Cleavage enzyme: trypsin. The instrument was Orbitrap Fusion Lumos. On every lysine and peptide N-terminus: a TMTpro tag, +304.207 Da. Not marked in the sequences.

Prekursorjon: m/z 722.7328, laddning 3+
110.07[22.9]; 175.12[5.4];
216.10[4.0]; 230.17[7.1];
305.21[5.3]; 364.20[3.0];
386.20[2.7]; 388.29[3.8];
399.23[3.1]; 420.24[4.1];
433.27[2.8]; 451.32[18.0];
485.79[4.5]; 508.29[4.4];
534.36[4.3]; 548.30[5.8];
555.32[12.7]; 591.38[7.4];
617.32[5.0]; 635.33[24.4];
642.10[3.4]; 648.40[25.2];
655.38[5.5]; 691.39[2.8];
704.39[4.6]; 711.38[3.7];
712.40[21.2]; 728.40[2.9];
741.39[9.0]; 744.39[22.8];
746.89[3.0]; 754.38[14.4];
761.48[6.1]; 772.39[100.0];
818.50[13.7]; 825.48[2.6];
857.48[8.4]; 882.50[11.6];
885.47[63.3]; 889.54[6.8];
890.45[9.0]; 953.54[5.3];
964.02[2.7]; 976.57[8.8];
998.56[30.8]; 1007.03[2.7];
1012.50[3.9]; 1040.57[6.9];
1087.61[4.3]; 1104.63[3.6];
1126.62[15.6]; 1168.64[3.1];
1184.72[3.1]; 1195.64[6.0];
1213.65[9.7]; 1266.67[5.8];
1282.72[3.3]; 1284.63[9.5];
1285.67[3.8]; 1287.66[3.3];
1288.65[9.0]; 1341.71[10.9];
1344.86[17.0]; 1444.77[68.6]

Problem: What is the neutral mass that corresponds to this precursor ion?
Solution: Multiplying (m/z − 1.00728) by 3 gives a neutral mass of 2165.177 Da.

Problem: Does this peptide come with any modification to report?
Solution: Yes. To report: oxidation on M15.

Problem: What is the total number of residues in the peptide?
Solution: The peptide is 16 residues long.

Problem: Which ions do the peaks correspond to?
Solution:
* 110.07 = H immonium
* 216.10 = int(QS)
* 305.21 = tag ion
* 420.24 = b1
* 451.32 = y1
* 534.36 = y2-CH4SO
* 548.30 = b3
* 591.38 = y3-CH4SO
* 617.32 = b4-H2O
* 635.33 = b4
* 648.40 = y4-CH4SO
* 655.38 = y3
* 712.40 = y4
* 744.39 = a5
* 754.38 = b5-H2O
* 761.48 = y5-CH4SO
* 772.39 = b5
* 818.50 = y6-CH4SO
* 825.48 = y5
* 857.48 = a6
* 882.50 = y6
* 885.47 = b6
* 889.54 = y7-CH4SO
* 953.54 = y7
* 976.57 = y8-CH4SO
* 998.56 = b7
* 1040.57 = y8
* 1104.63 = y9-CH4SO
* 1126.62 = b8
* 1195.64 = b9-H2O
* 1213.65 = b9
* 1266.67 = b10-H2O
* 1341.71 = b11

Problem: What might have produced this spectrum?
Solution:
1) DGASHLIQSAGLGGM[Oxidation]K (very high)

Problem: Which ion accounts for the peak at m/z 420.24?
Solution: The ion observed at m/z 420.24 is b1. It represents the first residue (D), charge 1+.

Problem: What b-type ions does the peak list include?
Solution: b1, b3, b4, b5, b6, b7, b8, b9 and b11.

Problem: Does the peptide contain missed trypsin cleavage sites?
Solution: None were missed.